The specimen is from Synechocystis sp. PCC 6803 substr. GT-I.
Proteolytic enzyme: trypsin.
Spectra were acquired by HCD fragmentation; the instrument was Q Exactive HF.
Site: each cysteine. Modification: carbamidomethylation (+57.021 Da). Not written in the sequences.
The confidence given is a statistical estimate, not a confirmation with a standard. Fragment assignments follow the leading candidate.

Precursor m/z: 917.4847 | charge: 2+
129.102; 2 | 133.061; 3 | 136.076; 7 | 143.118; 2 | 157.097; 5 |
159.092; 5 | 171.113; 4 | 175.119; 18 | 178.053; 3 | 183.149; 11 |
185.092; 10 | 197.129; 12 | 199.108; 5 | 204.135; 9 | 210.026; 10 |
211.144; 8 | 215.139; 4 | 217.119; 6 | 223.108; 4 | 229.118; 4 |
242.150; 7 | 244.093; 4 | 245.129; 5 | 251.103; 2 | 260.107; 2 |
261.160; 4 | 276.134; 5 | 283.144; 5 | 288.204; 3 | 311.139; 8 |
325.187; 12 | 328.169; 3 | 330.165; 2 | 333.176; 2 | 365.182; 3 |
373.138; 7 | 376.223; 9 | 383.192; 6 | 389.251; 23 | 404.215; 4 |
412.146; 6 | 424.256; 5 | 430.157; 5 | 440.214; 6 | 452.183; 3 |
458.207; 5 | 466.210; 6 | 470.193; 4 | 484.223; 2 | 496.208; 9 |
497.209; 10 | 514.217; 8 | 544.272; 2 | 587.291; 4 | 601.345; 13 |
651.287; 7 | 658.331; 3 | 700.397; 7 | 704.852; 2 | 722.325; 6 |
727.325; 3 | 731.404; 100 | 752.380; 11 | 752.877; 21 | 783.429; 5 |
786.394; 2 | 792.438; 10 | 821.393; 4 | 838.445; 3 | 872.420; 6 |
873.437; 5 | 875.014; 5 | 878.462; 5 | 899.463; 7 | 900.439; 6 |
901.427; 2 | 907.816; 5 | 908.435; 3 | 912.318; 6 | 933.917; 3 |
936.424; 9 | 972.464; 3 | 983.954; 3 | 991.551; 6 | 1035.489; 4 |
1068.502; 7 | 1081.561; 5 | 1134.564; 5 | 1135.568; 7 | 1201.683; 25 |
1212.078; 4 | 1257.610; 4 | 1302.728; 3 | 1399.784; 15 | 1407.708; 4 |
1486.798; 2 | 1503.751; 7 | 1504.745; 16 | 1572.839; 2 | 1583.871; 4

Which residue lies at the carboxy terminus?
Lysine, symbol K.

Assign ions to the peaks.
204.135 = y2, 333.176 = y3, 404.215 = y4, 878.462 = y8, 991.551 = y9, 1201.683 = y11, 601.345 = y11++, 1302.728 = y12, 1399.784 = y13, 700.397 = y13++, 1583.871 = y15, 792.438 = y15++, 251.103 = b2, 129.102 = y1-H2O, 783.429 = y15-H2O++, 223.108 = a2, 383.192 = internal-PSPT, 136.076 = Y immonium

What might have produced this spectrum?
YSPSPTPILFDVIAEGK, 99%

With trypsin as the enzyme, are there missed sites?
No site was missed.

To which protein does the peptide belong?
histidine kinase (slr1324, P74004), residues 319 to 335.

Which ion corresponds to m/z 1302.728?
Ion: y12. m/z: 1302.728. Corresponds to the last 12 residues (TPILFDVIAEGK), charge 1+.